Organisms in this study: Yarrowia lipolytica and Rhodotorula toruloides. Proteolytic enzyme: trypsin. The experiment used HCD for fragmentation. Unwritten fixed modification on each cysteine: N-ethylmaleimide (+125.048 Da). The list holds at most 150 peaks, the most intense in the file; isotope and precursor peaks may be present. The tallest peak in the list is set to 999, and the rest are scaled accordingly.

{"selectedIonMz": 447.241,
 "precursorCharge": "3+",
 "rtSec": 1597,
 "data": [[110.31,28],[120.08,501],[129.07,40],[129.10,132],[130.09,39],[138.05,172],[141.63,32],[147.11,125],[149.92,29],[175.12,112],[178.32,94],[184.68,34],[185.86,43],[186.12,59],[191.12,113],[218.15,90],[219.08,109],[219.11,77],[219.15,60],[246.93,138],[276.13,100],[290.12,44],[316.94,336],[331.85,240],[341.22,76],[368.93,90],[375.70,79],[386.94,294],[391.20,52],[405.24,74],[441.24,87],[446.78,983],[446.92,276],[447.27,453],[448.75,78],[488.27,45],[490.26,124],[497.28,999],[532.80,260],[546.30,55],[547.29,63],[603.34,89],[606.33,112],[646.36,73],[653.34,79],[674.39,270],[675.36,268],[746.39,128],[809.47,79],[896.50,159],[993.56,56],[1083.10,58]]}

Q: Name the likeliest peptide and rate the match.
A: GAFAPSSGRPAPPK [99%]

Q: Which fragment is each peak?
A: y10++ (497.28); imm F (120.08); y11++ (532.80); y9 (896.50); y1-H2O (129.10); y1 (147.11); int(AF-CO) (191.12); y12++ (606.33); b3 (276.13); precursor-H2O+++ (441.24); y8 (809.47); int(AF) (219.11); y3 (341.22); y8++ (405.24); y10 (993.56); y10-H2O++ (488.27); b2 (129.07); y1-NH3 (130.09)

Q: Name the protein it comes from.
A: C3H1-type domain-containing protein (FGENESH: predicted gene_18.63, A0A0K3CW26, Rhodotorula toruloides), residues 313 to 326.

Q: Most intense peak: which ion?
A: Identity of m/z 497.28: y10++ - the last 10 residues (PSSGRPAPPK), charge 2+.

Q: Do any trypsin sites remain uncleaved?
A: No site was missed.